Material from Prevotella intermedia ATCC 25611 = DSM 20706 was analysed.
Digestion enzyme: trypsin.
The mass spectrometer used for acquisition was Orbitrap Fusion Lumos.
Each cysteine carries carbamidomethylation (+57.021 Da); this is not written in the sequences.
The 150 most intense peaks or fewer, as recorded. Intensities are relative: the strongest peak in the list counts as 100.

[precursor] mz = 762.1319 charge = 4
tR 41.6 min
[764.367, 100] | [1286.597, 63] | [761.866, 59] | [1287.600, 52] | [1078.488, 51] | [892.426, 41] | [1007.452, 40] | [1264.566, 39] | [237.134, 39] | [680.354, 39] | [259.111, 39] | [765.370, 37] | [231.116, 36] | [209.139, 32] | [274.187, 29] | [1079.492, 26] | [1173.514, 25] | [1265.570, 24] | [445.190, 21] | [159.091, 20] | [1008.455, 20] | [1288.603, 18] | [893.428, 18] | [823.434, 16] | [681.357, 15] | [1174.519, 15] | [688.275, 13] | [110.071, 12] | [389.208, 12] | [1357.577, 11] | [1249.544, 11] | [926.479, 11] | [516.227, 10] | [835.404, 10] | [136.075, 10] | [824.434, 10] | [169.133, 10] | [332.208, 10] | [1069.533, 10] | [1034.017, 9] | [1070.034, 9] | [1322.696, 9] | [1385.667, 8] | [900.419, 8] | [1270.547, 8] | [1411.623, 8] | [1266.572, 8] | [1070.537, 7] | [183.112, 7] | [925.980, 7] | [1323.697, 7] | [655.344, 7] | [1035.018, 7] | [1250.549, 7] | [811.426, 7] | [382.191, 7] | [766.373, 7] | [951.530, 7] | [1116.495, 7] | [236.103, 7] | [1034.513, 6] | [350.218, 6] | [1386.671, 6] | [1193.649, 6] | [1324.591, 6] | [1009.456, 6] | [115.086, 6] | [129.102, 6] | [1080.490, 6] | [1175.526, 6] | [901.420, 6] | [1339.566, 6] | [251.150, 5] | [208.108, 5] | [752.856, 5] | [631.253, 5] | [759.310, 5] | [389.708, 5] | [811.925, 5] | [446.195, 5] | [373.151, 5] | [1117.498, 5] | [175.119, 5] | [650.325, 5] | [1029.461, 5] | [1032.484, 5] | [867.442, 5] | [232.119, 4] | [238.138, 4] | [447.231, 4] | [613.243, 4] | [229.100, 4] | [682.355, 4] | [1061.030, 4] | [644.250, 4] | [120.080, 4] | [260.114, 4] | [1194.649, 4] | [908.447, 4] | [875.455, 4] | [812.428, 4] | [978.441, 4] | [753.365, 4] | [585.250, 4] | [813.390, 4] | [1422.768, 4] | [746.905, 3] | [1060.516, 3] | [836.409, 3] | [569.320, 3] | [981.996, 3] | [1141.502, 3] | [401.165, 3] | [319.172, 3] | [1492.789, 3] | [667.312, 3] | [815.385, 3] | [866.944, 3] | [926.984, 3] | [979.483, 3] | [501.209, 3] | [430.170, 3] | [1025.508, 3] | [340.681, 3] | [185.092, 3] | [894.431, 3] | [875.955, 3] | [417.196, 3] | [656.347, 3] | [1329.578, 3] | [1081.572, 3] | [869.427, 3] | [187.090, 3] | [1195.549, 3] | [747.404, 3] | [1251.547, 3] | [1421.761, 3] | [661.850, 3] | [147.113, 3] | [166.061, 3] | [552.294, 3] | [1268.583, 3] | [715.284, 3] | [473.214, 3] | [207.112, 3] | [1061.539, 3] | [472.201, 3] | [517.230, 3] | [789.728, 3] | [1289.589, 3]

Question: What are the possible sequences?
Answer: IHMLGQPMASETQEAVELEKPAPYTFK
Est. probability: 0.99
Runners-up: none found

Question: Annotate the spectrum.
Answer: 110.07 (immonium H); 120.08 (immonium F); 129.10 (y1-H2O); 136.08 (immonium Y); 147.11 (y1); 251.15 (b2); 319.17 (y5-H2O 2+); 340.68 (b6 2+); 382.19 (b3); 389.21 (b7 2+); 389.71 (b7 2+ M+1); 552.29 (b5); 655.34 (y5); 656.35 (y5 M+1); 661.85 (y11 2+); 680.35 (b6); 681.36 (b6 M+1); 682.36 (b6 M+2); 746.91 (y13 2+); 747.40 (y13 2+ M+1); 811.43 (y14 2+); 811.93 (y14 2+ M+1); 812.43 (y14 2+ M+2); 823.43 (y7); 824.43 (y7 M+1); 866.94 (y15-NH3 2+); 867.44 (y15-NH3 2+ M+1); 875.46 (y15 2+); 875.96 (y15 2+ M+1); 908.45 (b8); 925.98 (y16 2+); 926.48 (y16 2+ M+1); 926.98 (y16 2+ M+2); 951.53 (y8); 979.48 (b9); 1025.51 (y18-NH3 2+); 1034.02 (y18 2+); 1034.51 (y18 2+ M+1); 1035.02 (y18 2+ M+2); 1069.53 (y19 2+); 1070.03 (y19 2+ M+1); 1070.54 (y19 2+ M+2); 1193.65 (y10); 1194.65 (y10 M+1); 1195.55 (b11); 1322.70 (y11); 1323.70 (y11 M+1); 1421.76 (y12); 1422.77 (y12 M+1); 1492.79 (y13)
Probable second peptide in the scan: HVLGSESYGGFDVR, 2+, precursor 761.87. Ions: 175.12 (y1); 237.13 (b2); 274.19 (y2); 350.22 (b3); 650.33 (y6); 813.39 (y7); 900.42 (y8); 1029.46 (y9); 1116.50 (y10); 1173.51 (y11); 1249.54 (b12); 1286.60 (y12); 1385.67 (y13)